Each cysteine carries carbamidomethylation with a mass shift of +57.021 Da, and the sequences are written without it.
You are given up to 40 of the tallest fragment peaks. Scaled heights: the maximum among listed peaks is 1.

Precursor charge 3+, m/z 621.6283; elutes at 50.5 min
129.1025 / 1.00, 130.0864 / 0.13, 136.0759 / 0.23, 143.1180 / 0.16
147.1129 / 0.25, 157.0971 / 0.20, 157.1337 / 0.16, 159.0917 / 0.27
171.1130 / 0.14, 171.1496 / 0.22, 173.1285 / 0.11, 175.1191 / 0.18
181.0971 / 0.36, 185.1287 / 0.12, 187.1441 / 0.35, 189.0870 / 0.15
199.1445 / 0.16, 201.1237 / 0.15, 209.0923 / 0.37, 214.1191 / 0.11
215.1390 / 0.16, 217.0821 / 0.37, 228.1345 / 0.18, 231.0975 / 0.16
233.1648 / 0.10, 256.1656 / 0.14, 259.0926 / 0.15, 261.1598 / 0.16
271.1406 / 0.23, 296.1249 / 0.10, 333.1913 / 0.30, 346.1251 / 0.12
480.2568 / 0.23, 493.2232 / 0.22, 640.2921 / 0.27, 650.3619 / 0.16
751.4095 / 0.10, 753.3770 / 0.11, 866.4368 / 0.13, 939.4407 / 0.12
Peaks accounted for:
- y1-H2O, 129.1025
- y1-NH3, 130.0864
- y1, 147.1129
- W immonium, 159.0917
- a2, 181.0971
- b2, 209.0923
- b3, 296.1249
- y2, 333.1913
- SEE internal, 346.1251
- y3, 493.2232
- y4, 640.2921
- y5, 753.3770
- y7, 939.4407
Likeliest peptide: (-17.03)-QPSEEEIKDALFCWK (0.99)
Mods: cyclisation to pyroglutamate on the N-terminus | Error: +4.0 ppm | Cleavages seen: 8 of 14 | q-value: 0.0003 | From protein: Bifunctional purine biosynthesis protein PurH (purH, A0ABD4QY43) | Location: 415-429 | Measured neutral mass: 1861.863 Da | Order not shown by the fragments: Q1-P2, E4-K8, D9-A10
Apparently also in the isolation window: GVVTELGAVAVDTGIFTGR, charge 3, m/z 621.34; its peaks: b2 157.0971, y1 175.1191, b3 256.1656, y4 480.2568, y6 650.3619, y7 751.4095, y8 866.4368

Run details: Sample source (organism): Vibrio anguillarum. Digestion of the proteins employed trypsin. Fragmentation: HCD; instrument: Q Exactive.